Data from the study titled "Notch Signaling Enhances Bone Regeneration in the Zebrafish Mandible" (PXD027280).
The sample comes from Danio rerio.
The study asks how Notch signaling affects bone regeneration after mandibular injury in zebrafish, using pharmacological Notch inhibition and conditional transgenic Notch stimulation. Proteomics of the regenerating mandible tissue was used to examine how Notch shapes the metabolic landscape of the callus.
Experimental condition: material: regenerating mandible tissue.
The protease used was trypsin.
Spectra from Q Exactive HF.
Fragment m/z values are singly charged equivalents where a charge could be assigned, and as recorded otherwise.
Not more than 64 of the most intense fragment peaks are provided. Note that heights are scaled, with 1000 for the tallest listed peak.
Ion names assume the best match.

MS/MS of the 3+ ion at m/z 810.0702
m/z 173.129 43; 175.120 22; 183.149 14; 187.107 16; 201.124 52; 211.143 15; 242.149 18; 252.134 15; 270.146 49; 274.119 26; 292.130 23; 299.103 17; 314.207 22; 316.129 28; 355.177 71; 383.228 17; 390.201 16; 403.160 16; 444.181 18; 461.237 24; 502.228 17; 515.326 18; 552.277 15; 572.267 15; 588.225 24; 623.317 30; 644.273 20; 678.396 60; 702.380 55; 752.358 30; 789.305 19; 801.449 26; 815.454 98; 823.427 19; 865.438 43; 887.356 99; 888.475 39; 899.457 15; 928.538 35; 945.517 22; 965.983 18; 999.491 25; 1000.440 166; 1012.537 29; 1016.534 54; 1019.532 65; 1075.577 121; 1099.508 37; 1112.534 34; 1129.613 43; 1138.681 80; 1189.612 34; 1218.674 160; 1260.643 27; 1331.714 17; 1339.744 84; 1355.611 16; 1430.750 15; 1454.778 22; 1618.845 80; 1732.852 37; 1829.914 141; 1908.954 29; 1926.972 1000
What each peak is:
175.120 y1
515.326 y4
678.396 y5
815.454 y6
928.538 y7
1138.681 y9
1339.744 y12
1454.778 y13
1732.852 y15
1829.914 y16
1926.972 y17
187.107 b2
502.228 b4
1908.954 y17-H2O
1112.534 y19-H2O^2
355.177 b3-H2O
183.149 int PI-CO
211.143 int PI
242.149 int LQ
274.119 int SW
316.129 int WE
403.160 int SWE
Peptide call: VSWEPPDYDGGSPILHYVLQR [99%]
Precursor mass error: +1.2 ppm | Species: Danio rerio | Observed mass: 2427.189 Da | Residues the ladder does not order: V1-S2, W3-E4, D7-Y8, G10-S12, P13-I14, V18-Q20